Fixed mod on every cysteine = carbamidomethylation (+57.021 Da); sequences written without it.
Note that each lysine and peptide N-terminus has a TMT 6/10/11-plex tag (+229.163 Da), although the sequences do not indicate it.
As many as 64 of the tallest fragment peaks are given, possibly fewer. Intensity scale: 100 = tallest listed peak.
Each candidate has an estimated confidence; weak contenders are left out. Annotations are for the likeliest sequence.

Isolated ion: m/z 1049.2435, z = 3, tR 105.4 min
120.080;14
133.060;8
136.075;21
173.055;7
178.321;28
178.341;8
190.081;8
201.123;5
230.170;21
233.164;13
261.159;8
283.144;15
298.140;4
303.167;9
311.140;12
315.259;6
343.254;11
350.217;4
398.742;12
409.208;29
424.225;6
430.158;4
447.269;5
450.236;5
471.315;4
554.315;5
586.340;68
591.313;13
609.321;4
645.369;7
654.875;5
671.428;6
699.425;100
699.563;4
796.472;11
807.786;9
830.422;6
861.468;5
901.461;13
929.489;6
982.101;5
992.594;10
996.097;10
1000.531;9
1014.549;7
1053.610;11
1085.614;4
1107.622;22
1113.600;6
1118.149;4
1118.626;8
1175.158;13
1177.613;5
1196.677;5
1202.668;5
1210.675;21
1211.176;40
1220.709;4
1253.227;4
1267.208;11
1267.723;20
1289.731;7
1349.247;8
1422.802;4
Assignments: 120.080 (imm F), 133.060 (y1), 136.075 (imm Y), 173.055 (y2-NH3), 190.081 (y2), 201.123 (int(LS)), 230.170 (whole tag), 233.164 (int(FL-CO)), 261.159 (int(FL)), 283.144 (int(YF-CO)), 303.167 (y3), 311.140 (int(YF)), 315.259 (a1), 343.254 (b1), 409.208 (int(PPVD)), 424.225 (int(IYF)), 430.158 (int(DENA)), 450.236 (y4), 471.315 (b2), 586.340 (b3), 609.321 (int(PPVDLS)), 671.428 (a4), 699.425 (b4), 796.472 (b5), 992.594 (b7), 996.097 (b14²⁺), 1053.610 (b15²⁺), 1107.622 (b8), 1118.149 (b16²⁺), 1175.158 (b17²⁺), 1210.675 (b18²⁺), 1211.176 (b18²⁺ 13C), 1220.709 (b9), 1267.208 (b19²⁺), 1289.731 (b10-H2O)
Matches:
  IQDLPPVDLSLVNKDENAIYFLGN (99%)
Modified residues: only the fixed ones; Mass error: -0.8 ppm; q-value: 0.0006; Protein: Kynureninase (KYNU, Q16719); Position in protein: 51-74; Termini: one end was not made by the enzyme; Order not shown by the fragments: P6-V7, S10-K14

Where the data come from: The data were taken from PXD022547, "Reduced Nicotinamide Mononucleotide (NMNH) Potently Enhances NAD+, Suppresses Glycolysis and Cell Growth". The analysed material came from Homo sapiens. Conditions of this sample: material: cultured cells. Enzyme: trypsin. Tandem mass spectra were obtained on Orbitrap Fusion Lumos by means of HCD fragmentation.